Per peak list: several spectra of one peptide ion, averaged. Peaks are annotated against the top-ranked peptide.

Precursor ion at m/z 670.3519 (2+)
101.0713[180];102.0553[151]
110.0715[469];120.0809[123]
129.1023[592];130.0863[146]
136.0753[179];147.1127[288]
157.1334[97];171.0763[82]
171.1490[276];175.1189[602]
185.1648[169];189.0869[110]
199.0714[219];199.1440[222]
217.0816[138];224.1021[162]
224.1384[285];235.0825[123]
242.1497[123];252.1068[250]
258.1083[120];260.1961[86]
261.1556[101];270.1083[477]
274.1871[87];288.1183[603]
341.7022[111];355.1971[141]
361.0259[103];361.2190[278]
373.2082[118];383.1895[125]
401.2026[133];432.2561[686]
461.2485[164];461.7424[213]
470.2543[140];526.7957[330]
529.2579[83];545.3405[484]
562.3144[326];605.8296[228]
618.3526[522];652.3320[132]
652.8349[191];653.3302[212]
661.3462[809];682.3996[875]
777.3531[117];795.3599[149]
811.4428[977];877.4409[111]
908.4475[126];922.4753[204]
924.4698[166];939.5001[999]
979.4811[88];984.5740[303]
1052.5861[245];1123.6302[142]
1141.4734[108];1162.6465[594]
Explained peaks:
  175.1189 y1 +R
  274.1871 y2 +V
  361.2190 y3 +S
  432.2561 y4 +A
  545.3405 y5 +I
  682.3996 y6 +H
  341.7022 y6^2+
  811.4428 y7 +E
  939.5001 y8 +Q
  470.2543 y8^2+
  1052.5861 y9 +L
  526.7957 y9^2+
  1123.6302 y10 +A
  562.3144 y10^2+
  605.8296 y11^2+ +S
  217.0816 b2 +ES
  288.1183 b3 +A
  401.2026 b4 +L
  529.2579 b5 +Q
  795.3599 b7 +EH
  908.4475 b8 +I
  979.4811 b9 +A
  922.4753 y8-NH3
  461.2485 y8-H2O^2+
  461.7424 y8-NH3^2+
  199.0714 b2-H2O
  270.1083 b3-H2O
  383.1895 b4-H2O
  777.3531 b7-H2O
  102.0553 a1
  189.0869 a2
  373.2082 a4
  661.3462 prec-H2O^2+
  242.1497 int. LQ
  258.1083 int. QE
  101.0713 imm Q
  110.0715 imm H
Suggested sequence: ESALQEHIASVR
Certainty: near certain
Alternatives: none
PTMs: none | Molecular formula: C56H94N18O20 | Calculated mass: 1338.6892 Da | Matched intensity: 66% | Organism: Escherichia coli | Stretches of unproven order: none

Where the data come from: The sample originates from Escherichia coli. The method of fragmentation was HCD.